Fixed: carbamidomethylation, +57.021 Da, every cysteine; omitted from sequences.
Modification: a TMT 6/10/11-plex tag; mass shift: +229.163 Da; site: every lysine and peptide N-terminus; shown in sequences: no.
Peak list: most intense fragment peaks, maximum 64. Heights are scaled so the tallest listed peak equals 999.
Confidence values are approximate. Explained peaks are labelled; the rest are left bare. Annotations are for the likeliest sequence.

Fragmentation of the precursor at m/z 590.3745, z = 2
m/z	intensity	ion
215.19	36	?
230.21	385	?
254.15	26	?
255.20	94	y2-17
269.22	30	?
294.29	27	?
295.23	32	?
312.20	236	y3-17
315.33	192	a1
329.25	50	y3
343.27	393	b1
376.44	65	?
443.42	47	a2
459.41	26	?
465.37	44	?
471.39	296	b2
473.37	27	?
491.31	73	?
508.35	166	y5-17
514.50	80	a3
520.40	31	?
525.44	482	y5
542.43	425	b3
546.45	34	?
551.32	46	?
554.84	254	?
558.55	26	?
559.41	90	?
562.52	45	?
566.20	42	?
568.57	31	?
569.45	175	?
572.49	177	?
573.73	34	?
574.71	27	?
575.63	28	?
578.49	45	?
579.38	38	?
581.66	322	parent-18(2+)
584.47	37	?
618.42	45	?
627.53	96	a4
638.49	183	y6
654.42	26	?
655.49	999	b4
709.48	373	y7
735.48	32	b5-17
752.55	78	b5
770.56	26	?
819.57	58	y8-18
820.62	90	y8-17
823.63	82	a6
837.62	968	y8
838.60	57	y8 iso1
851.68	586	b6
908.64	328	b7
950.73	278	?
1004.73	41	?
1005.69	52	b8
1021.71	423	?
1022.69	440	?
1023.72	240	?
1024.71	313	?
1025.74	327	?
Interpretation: LQALPVGPR, 0.99
Formula: C51[13C]4H95N14[15N]O13
Precursor error: +0.5 ppm
Explained intensity: 62%
Protein match: FYVE, RhoGEF and PH domain-containing protein 3 (FGD3, Q5JSP0)
Location: 32-40
Taxon: Homo sapiens
Precursor neutral mass: 1178.734 Da
Order taken from the database: none

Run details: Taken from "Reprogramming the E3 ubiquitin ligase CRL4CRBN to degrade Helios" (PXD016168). The sample originates from Homo sapiens. Experimental condition: run type: fraction series; strain: Jurkat; material: cells; health: T-cell acute lymphoblastic leukemia cell line; time: 4 hours; tmt channels: vehicle (DMSO) x3, ALV1 1 µM, ALV2 1 µM; fraction: 19. The proteins underwent trypsin digestion. Run on Orbitrap Fusion Lumos, fragmented with CID. Fragment tolerance: 0.5 m/z.